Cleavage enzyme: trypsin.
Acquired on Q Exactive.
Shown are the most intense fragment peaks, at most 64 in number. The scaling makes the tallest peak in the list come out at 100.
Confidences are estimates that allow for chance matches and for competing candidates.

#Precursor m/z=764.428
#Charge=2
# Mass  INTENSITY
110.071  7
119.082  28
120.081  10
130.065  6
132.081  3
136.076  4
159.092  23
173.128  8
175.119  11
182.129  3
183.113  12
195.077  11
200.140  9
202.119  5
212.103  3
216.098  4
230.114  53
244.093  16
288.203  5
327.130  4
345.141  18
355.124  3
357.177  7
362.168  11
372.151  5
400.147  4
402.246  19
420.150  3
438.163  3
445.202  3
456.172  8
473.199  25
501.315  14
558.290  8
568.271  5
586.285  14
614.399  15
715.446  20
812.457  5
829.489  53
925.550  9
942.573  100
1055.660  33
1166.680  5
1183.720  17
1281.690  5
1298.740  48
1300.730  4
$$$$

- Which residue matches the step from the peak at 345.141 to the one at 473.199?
  Gap of 128.058 observed, consistent with residue mass 128.059 for glutamine (Q).

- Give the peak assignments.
  175.119 (y1+ +R); 288.203 (y2+ +L); 402.246 (y3+ +N); 501.315 (y4+ +V); 614.399 (y5+ +L); 715.446 (y6+ +T); 829.489 (y7+ +N); 942.573 (y8+ +L); 1055.660 (y9+ +I); 1183.720 (y10+ +Q); 1298.740 (y11+ +D); 230.114 (b2+ +TQ); 345.141 (b3+ +D); 473.199 (b4+ +Q); 586.285 (b5+ +I); 812.457 (y7-NH3+); 925.550 (y8-NH3+); 1166.680 (y10-NH3+); 212.103 (b2-H2O+); 327.130 (b3-H2O+); 456.172 (b4-NH3+); 568.271 (b5-H2O+); 202.119 (a2+); 445.202 (a4+); 558.290 (a5+); 216.098 (internal-NT); 244.093 (internal-QD); 357.177 (internal-DQI); 372.151 (internal-QDQ)

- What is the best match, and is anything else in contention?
  TQDQILNTLVNLR - 99%

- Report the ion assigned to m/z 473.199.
  m/z 473.199 is labelled b4+, which refers to the first 4 residues (TQDQ), charge 1+.

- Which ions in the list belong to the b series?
  b2, b3, b4 and b5.

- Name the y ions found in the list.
  y1, y2, y3, y4, y5, y6, y7, y8, y9, y10 and y11.

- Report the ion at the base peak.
  mz=942.573; ion=y8+; description=the last 8 residues (LNTLVNLR), charge 1+